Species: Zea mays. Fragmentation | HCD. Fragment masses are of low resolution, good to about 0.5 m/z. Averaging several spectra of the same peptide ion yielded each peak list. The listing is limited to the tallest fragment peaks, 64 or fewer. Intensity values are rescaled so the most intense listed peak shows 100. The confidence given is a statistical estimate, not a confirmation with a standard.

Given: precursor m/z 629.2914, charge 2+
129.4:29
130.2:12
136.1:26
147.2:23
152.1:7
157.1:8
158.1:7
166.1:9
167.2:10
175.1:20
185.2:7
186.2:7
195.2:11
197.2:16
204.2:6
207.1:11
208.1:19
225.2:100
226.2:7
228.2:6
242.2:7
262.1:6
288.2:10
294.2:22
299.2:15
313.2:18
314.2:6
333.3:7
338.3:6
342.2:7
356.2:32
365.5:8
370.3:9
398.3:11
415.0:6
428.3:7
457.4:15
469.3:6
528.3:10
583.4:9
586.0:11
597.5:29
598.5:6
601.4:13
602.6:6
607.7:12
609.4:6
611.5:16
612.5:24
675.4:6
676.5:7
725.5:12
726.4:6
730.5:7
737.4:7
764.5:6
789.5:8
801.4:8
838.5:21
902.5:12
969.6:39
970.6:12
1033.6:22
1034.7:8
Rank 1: SHMLNM[+15.9949]AYFK
Match probability: 99%
Lower-ranked matches: none
Modified residues: oxidation on M6
Elemental formula: C56H84N14O15S2
Calculated monoisotopic mass: 1256.5682 Da
Assigned peaks: 136.1: imm. Y, 147.2: y1, 197.2: a2, 207.1: b2-H2O, 208.1: b2-NH3, 225.2: b2, 294.2: y2, 356.2: b3, 457.4: y3, 469.3: b4, 528.3: y4, 583.4: b5, 586.0: y9 2+, 675.4: y5, 789.5: y6, 801.4: b7, 902.5: y7, 1033.6: y8, 1034.7: y8 iso1